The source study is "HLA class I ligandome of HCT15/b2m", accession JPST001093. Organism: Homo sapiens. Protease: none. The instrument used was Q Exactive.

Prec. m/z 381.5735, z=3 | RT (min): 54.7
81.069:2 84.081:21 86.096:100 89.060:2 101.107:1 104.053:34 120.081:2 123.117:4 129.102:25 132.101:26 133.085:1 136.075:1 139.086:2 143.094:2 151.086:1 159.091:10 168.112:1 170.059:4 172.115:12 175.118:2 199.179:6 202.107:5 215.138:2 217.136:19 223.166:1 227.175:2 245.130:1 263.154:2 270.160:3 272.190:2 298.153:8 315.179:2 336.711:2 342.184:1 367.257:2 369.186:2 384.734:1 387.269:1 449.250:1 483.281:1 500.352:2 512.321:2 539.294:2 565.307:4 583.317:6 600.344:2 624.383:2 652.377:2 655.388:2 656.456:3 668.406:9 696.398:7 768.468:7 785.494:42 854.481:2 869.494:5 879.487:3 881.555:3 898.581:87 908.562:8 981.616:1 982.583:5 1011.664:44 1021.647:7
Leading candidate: MLIERIVRL (99%)
Mods: none
Formula: C51H95N15O12S
Precursor mass error: -1.6 ppm
Intensity explained: 66%
Cleavages seen: 7 of 8
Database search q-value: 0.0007
Protein match: Coiled-coil domain-containing protein 186 (CCDC186, Q7Z3E2)
Location: 760-768
Observed mass: 1141.699 Da
Residues whose order the peaks leave open: V7-R8
Identified fragments: 86.096 -> L/I immonium; 104.053 -> M immonium; 132.101 -> y1; 199.179 -> internal-LI-CO; 217.136 -> a2; 227.175 -> internal-LI; 245.130 -> b2; 384.734 -> y6-NH3(2+); 387.269 -> y3; 500.352 -> y4; 512.321 -> internal-LIER; 656.456 -> y5; 768.468 -> y6-NH3; 785.494 -> y6; 881.555 -> y7-NH3; 898.581 -> y7; 1011.664 -> y8